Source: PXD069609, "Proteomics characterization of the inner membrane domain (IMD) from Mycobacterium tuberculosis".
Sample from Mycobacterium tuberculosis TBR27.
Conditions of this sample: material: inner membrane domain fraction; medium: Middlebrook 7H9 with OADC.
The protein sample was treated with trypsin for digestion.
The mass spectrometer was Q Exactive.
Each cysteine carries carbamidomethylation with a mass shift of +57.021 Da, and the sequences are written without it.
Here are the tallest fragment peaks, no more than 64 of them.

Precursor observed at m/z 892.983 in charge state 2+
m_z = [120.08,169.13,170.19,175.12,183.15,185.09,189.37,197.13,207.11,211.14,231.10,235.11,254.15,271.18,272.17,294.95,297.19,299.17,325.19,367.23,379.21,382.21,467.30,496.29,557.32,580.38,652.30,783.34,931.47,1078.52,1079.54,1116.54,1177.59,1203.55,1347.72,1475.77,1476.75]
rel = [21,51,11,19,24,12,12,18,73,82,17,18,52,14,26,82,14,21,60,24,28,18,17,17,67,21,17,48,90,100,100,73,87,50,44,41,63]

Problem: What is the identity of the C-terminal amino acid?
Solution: Arginine, R.

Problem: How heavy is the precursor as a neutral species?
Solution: The calculation (m/z − 1.00728) × 2 returns 1783.951 Da.

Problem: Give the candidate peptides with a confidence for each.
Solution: LPVGAGLVFATSDVWPR, 90%

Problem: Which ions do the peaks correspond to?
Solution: y9 1078.52, y9 13C 1079.54, y8 931.47, y10 1177.59, b2 211.14, y4 557.32, y14 13C 1476.75, int(PVGA) 325.19, int(PVG) 254.15, int(PV-CO) 169.13, y12 1347.72, y14 1475.77, y2 272.17, b4 367.23, a2 183.15, immonium F 120.08, int(GAGL) 299.17, y1 175.12, int(PVGAG) 382.21, int(PV) 197.13
Apparently also in the isolation window: SFADAGLDSVLSAELSPHVMGTDFGR, 3+, precursor 893.76. Ions: b2 235.11, y3 379.21, y6 652.30, y7 783.34, y10 1116.54, y11 1203.55